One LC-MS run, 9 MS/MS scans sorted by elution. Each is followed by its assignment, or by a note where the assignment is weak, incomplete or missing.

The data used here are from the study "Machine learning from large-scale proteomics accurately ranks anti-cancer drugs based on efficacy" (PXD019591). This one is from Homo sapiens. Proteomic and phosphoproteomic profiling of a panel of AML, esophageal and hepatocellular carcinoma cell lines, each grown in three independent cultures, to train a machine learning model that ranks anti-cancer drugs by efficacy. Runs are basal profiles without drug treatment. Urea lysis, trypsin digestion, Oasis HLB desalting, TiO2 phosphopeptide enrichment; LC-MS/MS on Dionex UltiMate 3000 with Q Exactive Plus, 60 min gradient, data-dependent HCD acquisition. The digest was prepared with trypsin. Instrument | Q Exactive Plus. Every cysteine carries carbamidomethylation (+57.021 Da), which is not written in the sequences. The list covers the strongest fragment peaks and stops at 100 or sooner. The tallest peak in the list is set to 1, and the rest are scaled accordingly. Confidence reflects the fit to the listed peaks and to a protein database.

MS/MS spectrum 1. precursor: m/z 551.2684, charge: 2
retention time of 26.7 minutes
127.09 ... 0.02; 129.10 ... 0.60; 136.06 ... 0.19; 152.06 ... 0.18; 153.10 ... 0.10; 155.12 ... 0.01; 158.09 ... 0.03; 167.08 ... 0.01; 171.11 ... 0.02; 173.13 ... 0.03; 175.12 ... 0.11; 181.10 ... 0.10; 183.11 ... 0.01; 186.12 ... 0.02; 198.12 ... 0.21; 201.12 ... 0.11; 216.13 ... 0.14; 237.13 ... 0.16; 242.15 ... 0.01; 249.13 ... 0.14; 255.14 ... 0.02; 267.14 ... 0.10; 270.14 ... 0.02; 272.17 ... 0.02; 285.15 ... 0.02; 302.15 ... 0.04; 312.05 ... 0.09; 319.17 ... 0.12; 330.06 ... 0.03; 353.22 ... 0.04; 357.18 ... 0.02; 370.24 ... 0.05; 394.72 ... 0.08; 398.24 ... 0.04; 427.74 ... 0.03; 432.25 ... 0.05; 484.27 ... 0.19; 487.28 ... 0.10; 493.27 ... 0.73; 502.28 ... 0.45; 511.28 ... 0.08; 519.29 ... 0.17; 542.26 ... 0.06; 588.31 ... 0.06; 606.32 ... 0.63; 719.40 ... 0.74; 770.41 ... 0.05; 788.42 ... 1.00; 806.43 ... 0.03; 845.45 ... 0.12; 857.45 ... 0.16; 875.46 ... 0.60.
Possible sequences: {"KSS[Phospho]ISSISGR": "98%"}
Monoisotopic mass: 1100.5227 Da
Mass error: -0.4 ppm
Fragment annotation:
175.12 y1
319.17 y3
432.25 y4
519.29 y5
606.32 y6
719.40 y7
216.13 b2
158.09 y1-NH3
302.15 y3-NH3
588.31 y6-H2O
788.42 y8-H3PO4
394.72 y8-H3PO4²⁺
875.46 y9-H3PO4
198.12 b2-H2O
285.15 b3-H3PO4
398.24 b4-H3PO4
502.28 precursor-H3PO4²⁺
542.26 precursor-H2O²⁺
173.13 internal-IS-CO
183.11 internal-IS-H2O
201.12 internal-IS

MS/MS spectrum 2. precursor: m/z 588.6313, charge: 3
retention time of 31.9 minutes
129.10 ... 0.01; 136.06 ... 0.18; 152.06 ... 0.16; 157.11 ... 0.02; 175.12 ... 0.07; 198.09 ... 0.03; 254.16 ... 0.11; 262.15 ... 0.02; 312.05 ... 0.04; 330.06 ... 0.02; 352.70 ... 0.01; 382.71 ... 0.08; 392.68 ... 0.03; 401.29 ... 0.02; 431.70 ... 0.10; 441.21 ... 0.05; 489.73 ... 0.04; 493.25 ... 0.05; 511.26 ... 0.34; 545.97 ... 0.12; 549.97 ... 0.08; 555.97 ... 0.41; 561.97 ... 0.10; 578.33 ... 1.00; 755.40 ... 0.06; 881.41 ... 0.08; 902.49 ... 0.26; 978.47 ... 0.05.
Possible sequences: {"RPTSS[Phospho]PRPTSSELLR": "90%"}
Monoisotopic mass: 1762.8727 Da
Mass error: -0.4 ppm
Fragment annotation:
175.12 y1
401.29 y3
902.49 y8
578.33 y10²⁺
254.16 b2
431.70 b7²⁺
157.11 y1-H2O
755.40 y14-H3PO4²⁺
511.26 b5-H3PO4
382.71 b7-H3PO4²⁺
555.97 precursor-H3PO4³⁺

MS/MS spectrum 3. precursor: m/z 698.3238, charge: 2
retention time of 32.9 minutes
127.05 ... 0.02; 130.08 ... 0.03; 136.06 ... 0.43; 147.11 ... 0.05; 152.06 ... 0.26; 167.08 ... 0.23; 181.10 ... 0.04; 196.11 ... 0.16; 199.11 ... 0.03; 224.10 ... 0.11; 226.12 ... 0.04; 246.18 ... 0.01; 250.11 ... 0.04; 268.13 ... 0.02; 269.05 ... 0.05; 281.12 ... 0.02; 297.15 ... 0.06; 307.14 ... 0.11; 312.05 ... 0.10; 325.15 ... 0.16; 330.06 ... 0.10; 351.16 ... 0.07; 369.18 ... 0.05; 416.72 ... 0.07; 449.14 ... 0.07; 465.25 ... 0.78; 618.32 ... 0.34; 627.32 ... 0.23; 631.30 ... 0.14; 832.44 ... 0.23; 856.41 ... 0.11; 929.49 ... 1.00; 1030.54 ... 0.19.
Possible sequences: {"TS[Phospho]PTPPESATTVK": "85%", "T[Phospho]SPTPPESATTVK": "15%"}
Too few site-determining ions to place the modification firmly.
Monoisotopic mass: 1394.6330 Da
Mass error: +0.0 ppm
Fragment annotation under the best match:
147.11 y1
246.18 y2
832.44 y8
416.72 y8²⁺
929.49 y9
465.25 y9²⁺
1030.54 y10
269.05 b2
130.08 y1-NH3
268.13 b3-H3PO4
369.18 b4-H3PO4
449.14 b4-H2O
181.10 internal-PT-H2O
199.11 internal-PT

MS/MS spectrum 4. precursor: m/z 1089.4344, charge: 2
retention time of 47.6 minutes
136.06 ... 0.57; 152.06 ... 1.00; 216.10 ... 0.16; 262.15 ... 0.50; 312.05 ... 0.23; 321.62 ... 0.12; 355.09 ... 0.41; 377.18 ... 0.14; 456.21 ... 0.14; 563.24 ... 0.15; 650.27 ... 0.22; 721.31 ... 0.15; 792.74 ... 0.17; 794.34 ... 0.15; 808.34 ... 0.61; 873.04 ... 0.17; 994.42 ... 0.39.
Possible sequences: {"SQSGTLDGES[Phospho]AAWSASGEDSR": "70%", "SQSGT[Phospho]LDGESAAWSASGEDSR": "10%", "SQS[Phospho]GTLDGESAAWSASGEDSR": "10%", "other": "10%"}
Too few site-determining ions to place the modification firmly.
Fragment annotation under the best match:
262.15 y2
377.18 y3
563.24 y5
650.27 y6
721.31 y7
808.34 y8
994.42 y9
216.10 b2

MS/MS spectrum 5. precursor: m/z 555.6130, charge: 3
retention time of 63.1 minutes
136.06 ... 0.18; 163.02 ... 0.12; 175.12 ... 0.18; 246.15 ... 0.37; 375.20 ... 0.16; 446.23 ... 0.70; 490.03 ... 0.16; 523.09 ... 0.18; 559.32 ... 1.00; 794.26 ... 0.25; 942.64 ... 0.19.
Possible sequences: {"GLLTDS[Phospho]PAATVLAEAR": "70%", "GLLTDSPAAT[Phospho]VLAEAR": "10%", "GLLT[Phospho]DSPAATVLAEAR": "10%"}
Too few site-determining ions to place the modification firmly.
Fragment annotation under the best match:
175.12 y1
246.15 y2
375.20 y3
446.23 y4
559.32 y5

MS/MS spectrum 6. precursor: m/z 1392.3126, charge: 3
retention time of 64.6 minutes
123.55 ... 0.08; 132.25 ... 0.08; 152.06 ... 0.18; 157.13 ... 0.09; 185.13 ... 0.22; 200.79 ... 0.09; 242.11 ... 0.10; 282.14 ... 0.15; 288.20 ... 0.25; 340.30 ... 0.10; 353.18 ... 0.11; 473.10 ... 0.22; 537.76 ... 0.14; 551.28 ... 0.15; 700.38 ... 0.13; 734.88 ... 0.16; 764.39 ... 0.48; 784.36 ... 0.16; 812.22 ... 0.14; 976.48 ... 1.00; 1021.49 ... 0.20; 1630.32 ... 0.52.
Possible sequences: {"LAEAPS[Phospho]PAPTPSPTPVEDLGPQTSTSPGRLS[Phospho]PDFAEELR": "20%", "LAEAPSPAPTPS[Phospho]PTPVEDLGPQTSTSPGRLS[Phospho]PDFAEELR": "10%", "LAEAPSPAPTPSPTPVEDLGPQTSTS[Phospho]PGRLS[Phospho]PDFAEELR": "5%", "LAEAPSPAPTPSPT[Phospho]PVEDLGPQTSTSPGRLS[Phospho]PDFAEELR": "5%", "other": "60%"}
Too few site-determining ions to place the modification firmly.
Fragment annotation under the best match:
288.20 y2
764.39 y6
976.48 y8
185.13 b2
734.88 y13-H3PO4²⁺
551.28 b6-H3PO4
157.13 a2
282.14 internal-PSP

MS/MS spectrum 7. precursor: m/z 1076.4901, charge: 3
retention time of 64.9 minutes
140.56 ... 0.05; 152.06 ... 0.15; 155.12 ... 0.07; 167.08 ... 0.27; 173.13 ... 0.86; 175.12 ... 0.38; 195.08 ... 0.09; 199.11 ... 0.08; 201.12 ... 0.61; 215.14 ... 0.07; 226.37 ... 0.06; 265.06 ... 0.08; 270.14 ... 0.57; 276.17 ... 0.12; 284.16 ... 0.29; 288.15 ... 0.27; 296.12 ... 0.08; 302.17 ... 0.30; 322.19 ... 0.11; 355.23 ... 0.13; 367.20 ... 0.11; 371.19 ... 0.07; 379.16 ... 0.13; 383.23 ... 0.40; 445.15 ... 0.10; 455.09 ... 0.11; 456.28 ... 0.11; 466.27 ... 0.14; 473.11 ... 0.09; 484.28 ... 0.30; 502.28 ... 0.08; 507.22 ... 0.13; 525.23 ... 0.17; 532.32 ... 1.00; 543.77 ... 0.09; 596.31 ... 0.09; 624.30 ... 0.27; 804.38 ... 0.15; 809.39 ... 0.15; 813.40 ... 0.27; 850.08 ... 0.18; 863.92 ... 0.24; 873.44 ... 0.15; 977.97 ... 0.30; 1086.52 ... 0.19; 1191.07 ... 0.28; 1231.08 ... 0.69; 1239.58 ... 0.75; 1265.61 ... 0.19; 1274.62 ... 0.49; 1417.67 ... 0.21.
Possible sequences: {"TVSLT[Phospho]PS[Phospho]PTTQVETPDLVDHDNTSPLFR": "30%", "TVSLTPS[Phospho]PT[Phospho]TQVETPDLVDHDNTSPLFR": "25%", "TVSLTPS[Phospho]PTT[Phospho]QVETPDLVDHDNTSPLFR": "20%", "other": "25%"}
Too few site-determining ions to place the modification firmly.
Fragment annotation under the best match:
175.12 y1
322.19 y2
532.32 y4
1086.52 y9
543.77 y9²⁺
813.40 y14²⁺
863.92 y15²⁺
977.97 y17²⁺
201.12 b2
288.15 b3
804.38 y14-H2O²⁺
270.14 b3-H2O
383.23 b4-H2O
484.28 b5-H3PO4
173.13 a2
199.11 internal-PT
265.06 internal-PS[Phospho]

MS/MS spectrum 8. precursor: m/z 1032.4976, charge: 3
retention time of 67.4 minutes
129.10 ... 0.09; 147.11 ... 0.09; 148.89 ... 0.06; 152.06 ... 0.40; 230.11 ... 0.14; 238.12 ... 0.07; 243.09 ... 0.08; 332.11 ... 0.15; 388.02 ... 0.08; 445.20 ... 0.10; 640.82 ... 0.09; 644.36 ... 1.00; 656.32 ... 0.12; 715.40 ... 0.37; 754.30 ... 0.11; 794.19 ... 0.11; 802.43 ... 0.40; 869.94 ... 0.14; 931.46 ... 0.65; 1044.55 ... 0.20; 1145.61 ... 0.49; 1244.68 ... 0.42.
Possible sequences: {"DSELKT[Phospho]PPS[Phospho]VGPPSVTVVTLESAPSALEK": "50%", "DSELKT[Phospho]PPSVGPPS[Phospho]VTVVTLESAPSALEK": "25%", "DSELKT[Phospho]PPSVGPPSVT[Phospho]VVTLESAPSALEK": "10%", "other": "15%"}
Too few site-determining ions to place the modification firmly.
Fragment annotation under the best match:
147.11 y1
644.36 y6
715.40 y7
802.43 y8
931.46 y9
1044.55 y10
1145.61 y11
1244.68 y12
332.11 b3
445.20 b4
754.30 b6
129.10 y1-H2O
656.32 b6-H3PO4

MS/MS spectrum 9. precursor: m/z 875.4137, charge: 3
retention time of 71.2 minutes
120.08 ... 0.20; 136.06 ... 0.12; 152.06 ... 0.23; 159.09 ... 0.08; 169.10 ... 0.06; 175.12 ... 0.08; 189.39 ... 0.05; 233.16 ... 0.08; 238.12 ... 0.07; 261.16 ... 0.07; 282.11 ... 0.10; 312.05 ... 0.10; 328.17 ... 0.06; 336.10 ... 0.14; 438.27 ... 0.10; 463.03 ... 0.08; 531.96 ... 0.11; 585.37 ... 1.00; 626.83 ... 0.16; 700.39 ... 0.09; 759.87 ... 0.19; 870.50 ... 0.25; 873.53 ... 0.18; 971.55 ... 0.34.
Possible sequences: {"FLQTEDSWVPAS[Phospho]PDTGLDPLTVR": "90%"}
Monoisotopic mass: 2623.2207 Da
Mass error: -0.5 ppm
Fragment annotation:
175.12 y1
585.37 y5
870.50 y8
971.55 y9
759.87 y14²⁺
261.16 b2
626.83 y12-H3PO4²⁺
233.16 a2
169.10 internal-PA
336.10 internal-PAS[Phospho]
120.08 immonium F
159.09 immonium W